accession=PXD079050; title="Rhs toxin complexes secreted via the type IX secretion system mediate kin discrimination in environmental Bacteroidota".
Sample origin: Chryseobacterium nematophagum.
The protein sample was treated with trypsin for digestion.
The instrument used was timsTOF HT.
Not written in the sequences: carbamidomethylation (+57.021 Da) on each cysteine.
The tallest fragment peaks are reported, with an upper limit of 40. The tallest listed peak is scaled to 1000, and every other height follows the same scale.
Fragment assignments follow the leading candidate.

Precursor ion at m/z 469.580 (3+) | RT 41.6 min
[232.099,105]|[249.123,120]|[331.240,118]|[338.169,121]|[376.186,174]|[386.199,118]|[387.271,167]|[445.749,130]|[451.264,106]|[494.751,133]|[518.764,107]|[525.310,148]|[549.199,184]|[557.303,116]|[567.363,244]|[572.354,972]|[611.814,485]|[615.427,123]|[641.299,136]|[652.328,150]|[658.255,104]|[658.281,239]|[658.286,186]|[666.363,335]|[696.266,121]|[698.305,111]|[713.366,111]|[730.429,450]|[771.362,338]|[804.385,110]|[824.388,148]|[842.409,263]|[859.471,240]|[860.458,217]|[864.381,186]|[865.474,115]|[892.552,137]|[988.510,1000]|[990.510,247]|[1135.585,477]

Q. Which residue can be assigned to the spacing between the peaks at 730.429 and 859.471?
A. The peaks are 129.042 apart, matching glutamate (E) with residue mass 129.043.

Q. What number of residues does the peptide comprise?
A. Peptide length = 12 residues.

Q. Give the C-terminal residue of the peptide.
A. Lysine, i.e. K.

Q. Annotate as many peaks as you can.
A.
988.510	y8
611.814	y10²⁺
1135.585	y9
730.429	y6
567.363	y5
859.471	y7
331.240	y3
451.264	y4-NH3

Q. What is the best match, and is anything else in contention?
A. AISFEEYVHIAK [99%]